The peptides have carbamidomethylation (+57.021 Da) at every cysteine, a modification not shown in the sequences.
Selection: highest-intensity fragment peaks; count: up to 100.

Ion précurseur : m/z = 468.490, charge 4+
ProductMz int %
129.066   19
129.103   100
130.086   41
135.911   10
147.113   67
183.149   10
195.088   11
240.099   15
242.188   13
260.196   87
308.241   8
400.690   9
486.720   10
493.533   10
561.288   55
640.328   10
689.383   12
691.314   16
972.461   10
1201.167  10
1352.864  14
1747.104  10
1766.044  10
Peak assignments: 147.113: y1; 260.196: y2; 561.288: y5; 689.383: y6; 240.099: b2; 691.314: b7; 486.720: b10^2; 129.103: y1-18; 130.086: y1-17; 242.188: y2-18; 195.088: internal-HG; 640.328: internal-PLKADD
Potential peptides:
1. [Gln->pyro-Glu]-QQGTHGVHGSPLKADDIK: high
Mods: cyclisation to pyroglutamate on the N-terminus
Monoisotopic mass: 1869.9333 Da
Matched intensity: 79%
Backbone bonds with an ion: 7 of 17
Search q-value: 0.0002
Order not fixed by the main ion series: Q1-Q2, G3-V7, H8-S10, P11-L12, A14-D16

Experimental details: The sample comes from Verticillium dahliae JR2. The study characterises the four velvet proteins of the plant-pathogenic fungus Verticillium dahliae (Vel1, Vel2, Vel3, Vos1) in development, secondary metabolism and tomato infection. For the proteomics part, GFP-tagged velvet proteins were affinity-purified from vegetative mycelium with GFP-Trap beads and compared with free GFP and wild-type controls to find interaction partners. Experimental condition: strain: JR2; material: mycelium; medium: potato dextrose medium; time: 72 h growth; extract: GFP-Trap affinity pull-down. Cleavage enzyme: trypsin. Measured on Q Exactive HF. Multiply charged fragments may be listed at their singly charged m/z, since the data were charge-deconvoluted.